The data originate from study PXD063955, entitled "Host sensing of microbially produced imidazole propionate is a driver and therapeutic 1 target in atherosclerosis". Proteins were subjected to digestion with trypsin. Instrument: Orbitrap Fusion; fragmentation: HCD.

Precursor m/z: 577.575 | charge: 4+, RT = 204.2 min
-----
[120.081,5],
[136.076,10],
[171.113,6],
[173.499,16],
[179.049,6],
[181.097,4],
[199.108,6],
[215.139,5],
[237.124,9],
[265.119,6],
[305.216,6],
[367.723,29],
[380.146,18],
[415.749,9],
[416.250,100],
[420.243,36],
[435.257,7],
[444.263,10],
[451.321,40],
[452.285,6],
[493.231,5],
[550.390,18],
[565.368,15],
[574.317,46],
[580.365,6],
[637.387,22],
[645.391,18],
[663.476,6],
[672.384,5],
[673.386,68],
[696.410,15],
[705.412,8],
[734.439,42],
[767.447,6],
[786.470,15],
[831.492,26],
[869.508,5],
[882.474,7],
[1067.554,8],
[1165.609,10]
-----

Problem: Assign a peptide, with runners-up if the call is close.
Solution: [+304.2071]-DPGVITYDLPTPPGEK[+304.2071] (confident)

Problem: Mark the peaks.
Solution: imm Y 136.08, internal PT-CO 171.11, internal PT-H2O 181.10, internal PT 199.11, internal IT 215.14, internal TY-CO 237.12, internal TY 265.12, cleaved tag 305.22, y4(2+) 367.72, internal TYD 380.15, y5(2+) 416.25, b1 420.24, y1 451.32, internal ITYD 493.23, b3 574.32, y2 580.37, y3 637.39, a4 645.39, b4 673.39, y4 734.44, b5 786.47, y5 831.49, b6-H2O 869.51, b8 1165.61

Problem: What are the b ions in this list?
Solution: b1, b3, b4, b5 and b8.

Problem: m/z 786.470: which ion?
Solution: m/z 786.470 = b5; the first 5 residues (DPGVI), charge 1+.

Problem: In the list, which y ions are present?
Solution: y1, y2, y3, y4 and y5.

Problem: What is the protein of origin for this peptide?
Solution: Valine--tRNA ligase (Vars1, Q9Z1Q9), residues 273 to 288.